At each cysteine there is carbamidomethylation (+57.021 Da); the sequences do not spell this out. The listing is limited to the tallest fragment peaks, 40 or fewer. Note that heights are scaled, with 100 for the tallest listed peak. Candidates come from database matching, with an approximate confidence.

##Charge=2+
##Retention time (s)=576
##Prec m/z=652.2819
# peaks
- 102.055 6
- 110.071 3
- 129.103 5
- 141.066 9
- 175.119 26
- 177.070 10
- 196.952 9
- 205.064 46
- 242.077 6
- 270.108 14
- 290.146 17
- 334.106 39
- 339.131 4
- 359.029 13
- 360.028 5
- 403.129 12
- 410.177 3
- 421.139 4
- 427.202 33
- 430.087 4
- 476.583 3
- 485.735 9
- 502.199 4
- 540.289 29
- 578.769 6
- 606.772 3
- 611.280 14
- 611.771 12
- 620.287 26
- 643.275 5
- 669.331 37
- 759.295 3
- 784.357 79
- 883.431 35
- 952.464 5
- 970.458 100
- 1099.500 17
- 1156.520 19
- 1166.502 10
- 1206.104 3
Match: M[Oxidation]GESVDELHDR, very high, 99%
Chemical formula: C51H82N16O22S | Calculated mass: 1302.5510 Da | Intensity explained: 86% | Bond coverage: 10 of 10 | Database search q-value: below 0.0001 | Protein: Uncharacterized protein (SMACR_00073, A0A8S8ZF66) | Protein's organism: Sordaria macrospora | Observed mass: 1302.549 Da | Order taken from the database: none
Fragment assignments: 102.055: E immonium, 110.071: H immonium, 141.066: b2-CH4SO, 175.119: y1, 177.070: a2, 205.064: b2, 270.108: b3-CH4SO, 290.146: y2, 334.106: b3, 403.129: b4-H2O, 410.177: y3-NH3, 421.139: b4, 427.202: y3, 485.735: y8 2+, 502.199: b5-H2O, 540.289: y4, 578.769: y10 2+, 620.287: precursor-CH4SO 2+, 643.275: precursor-H2O 2+, 669.331: y5, 784.357: y6, 883.431: y7, 970.458: y8, 1099.500: y9, 1156.520: y10

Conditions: Source organism: Sordaria macrospora. Sample conditions: strain: R19027 (wild type); genotype: wild type; genome: PRJNA391581; material: mycelium; time: 7 days; medium: BMM liquid medium; method: trypsin digestion, pH 8. Protease: trypsin.